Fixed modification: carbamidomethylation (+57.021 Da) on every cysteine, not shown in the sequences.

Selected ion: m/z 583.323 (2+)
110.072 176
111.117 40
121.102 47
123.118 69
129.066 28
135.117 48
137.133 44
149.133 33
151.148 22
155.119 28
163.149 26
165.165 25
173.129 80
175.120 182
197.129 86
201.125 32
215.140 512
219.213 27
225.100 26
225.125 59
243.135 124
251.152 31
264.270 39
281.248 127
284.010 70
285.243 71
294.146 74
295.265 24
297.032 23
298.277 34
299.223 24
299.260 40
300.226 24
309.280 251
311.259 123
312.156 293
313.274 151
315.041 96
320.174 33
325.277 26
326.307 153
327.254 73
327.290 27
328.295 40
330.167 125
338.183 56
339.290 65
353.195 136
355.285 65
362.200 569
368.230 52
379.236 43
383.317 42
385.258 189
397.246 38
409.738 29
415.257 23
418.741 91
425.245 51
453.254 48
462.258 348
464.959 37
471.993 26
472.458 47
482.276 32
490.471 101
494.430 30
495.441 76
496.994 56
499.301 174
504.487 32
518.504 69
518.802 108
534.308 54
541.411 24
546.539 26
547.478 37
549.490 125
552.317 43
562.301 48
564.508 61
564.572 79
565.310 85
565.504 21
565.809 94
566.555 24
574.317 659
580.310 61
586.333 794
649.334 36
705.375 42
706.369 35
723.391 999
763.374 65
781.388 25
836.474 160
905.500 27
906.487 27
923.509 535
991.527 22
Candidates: {"EISIHSNPLR": 0.80, "EISIHSNPIR": 0.20}
The I/L forms fit the peaks equally well.
Peak annotations under the best match: y_6 723.391, y_5 586.333, precursor-H2O^2 574.317, y_6^2 362.200, y_8 923.509, a_2 215.140, y_8^2 462.258, b_3-H2O 312.156, y_3 385.258, y_1 175.120, Imm-H 110.072, y_4 499.301, y_7 836.474, y_6-H2O^2 353.195, b_3 330.167, b_2 243.135, y_9^2 518.802, y_7^2 418.741, internal IS-CO 173.129, b_7-H2O 763.374, b_5 580.310, b_2-H2O 225.125, internal SIH 338.183, y_3-NH3 368.230, b_4-H2O 425.245, b_5-H2O 562.301, y_8-H2O^2 453.254, a_5 552.317, y_6-H2O 705.375, b_6-H2O 649.334, y_6-NH3 706.369, internal SIH-H2O 320.174, internal IS 201.125, y_4-NH3 482.276, internal IH 251.152, y_7-H2O^2 409.738, y_8-H2O 905.500, y_8-NH3 906.487, internal HS 225.100, b_7 781.388, b_9 991.527

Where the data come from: The sample was sourced from Homo sapiens. Digestion protease: trypsin. The spectra were recorded with HCD fragmentation.